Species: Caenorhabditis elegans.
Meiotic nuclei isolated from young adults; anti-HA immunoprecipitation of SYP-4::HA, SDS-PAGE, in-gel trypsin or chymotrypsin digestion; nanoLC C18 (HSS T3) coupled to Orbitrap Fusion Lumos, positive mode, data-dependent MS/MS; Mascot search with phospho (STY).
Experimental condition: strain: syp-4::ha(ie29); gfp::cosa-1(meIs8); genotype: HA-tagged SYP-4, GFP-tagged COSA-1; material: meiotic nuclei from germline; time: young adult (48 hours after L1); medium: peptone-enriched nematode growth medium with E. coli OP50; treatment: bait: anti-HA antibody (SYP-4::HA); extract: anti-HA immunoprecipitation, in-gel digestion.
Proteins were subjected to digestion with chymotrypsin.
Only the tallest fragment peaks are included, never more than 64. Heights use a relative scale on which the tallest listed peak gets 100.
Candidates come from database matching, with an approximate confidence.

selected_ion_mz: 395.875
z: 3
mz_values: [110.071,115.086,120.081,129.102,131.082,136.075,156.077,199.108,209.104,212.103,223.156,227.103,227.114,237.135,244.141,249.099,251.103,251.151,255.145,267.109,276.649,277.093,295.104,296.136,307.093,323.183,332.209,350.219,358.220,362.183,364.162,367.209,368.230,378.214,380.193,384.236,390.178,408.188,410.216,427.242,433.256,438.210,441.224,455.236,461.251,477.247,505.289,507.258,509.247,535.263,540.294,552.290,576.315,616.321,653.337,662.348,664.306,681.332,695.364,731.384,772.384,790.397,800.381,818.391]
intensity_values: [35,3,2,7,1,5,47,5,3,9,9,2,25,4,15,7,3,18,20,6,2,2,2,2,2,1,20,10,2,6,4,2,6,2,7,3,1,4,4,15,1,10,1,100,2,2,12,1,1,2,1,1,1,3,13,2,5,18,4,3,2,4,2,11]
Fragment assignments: 156.077 y1+ +H | 255.145 y2+ +V | 368.230 y3+ +L | 505.289 y4+ +H | 731.384 y6+ +PE | 244.141 b2+ +SR | 455.236 b4+ +PN | 552.290 b5+ +P | 276.649 b5++ | 681.332 b6+ +E | 818.391 b7+ +H | 237.135 y2-H2O+ | 350.219 y3-H2O+ | 616.321 y5-H2O+ | 227.114 b2-NH3+ | 323.183 b3-H2O+ | 438.210 b4-NH3+ | 535.263 b5-NH3+ | 664.306 b6-NH3+ | 800.381 b7-H2O+ | 507.258 b9-NH3++ | 427.242 a4+ | 653.337 a6+ | 790.397 a7+ | 199.108 internal PE-CO | 212.103 internal PN | 223.156 internal HL-CO | 227.103 internal PE | 249.099 internal EH-H2O | 251.151 internal HL | 267.109 internal EH | 362.183 internal EHL-H2O | 364.162 internal PEH | 380.193 internal EHL | 477.247 internal PEHL | 576.315 internal PEHLV | 110.071 Imm-H
Candidates:
#1 SRPNPEHLVH: secure, 99%
Bond coverage: 7 of 9 | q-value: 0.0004 | Precursor neutral mass: 1184.603 Da | Specificity: one end was not made by the enzyme | Residues the ladder does not order: S1-R2, P3-N4